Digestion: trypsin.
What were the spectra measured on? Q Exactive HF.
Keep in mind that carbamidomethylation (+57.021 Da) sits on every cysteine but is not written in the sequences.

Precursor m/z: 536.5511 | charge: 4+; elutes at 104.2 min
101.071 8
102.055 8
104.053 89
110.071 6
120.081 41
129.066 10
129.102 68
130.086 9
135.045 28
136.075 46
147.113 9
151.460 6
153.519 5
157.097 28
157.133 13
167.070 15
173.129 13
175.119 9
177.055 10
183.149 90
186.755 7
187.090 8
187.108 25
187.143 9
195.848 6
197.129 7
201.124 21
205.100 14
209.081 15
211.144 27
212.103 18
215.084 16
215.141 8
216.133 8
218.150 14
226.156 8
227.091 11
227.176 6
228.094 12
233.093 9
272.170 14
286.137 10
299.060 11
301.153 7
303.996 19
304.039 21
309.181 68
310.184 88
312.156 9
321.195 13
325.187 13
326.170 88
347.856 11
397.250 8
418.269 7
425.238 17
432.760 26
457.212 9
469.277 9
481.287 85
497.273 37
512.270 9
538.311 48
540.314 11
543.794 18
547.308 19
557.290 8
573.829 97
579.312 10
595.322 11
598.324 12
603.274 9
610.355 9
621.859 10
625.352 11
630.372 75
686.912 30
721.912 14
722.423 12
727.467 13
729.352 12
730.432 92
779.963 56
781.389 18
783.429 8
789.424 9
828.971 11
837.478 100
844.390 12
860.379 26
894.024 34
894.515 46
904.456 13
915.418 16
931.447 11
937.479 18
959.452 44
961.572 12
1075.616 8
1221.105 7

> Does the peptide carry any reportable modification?
No, none to report.

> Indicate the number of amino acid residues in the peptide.
Length: 20 residues.

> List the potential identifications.
GAMPLDVSLLANPHSLVRPR (0.99)

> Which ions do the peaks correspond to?
y15++ at 837.478 | y10++ at 573.829 | y13++ at 730.432 | M immonium at 104.053 | PLD internal at 326.170 | y8++ at 481.287 | y11++ at 630.372 | y14++ at 779.963 | y9++ at 538.311 | y16++ at 894.024 | y12++ at 686.912 | y7++ at 432.760 | PLDV internal at 425.238 | y2 at 272.170 | y13-NH3++ at 721.912 | y8+++ at 321.195 | y6 at 727.467 | y8 at 961.572 | y15-NH3++ at 828.971 | PLDVSL internal at 625.352 | y11-NH3++ at 621.859 | b2 at 129.066 | MPLD internal at 457.212 | PLDVS internal at 512.270 | y1 at 175.119 | y9 at 1075.616 | a2 at 101.071 | H immonium at 110.071

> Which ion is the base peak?
For m/z 837.478, the assignment is y15++: the last 15 residues (DVSLLANPHSLVRPR), charge 2+.

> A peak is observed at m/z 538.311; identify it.
m/z 538.311 = y9++; the last 9 residues (NPHSLVRPR), charge 2+.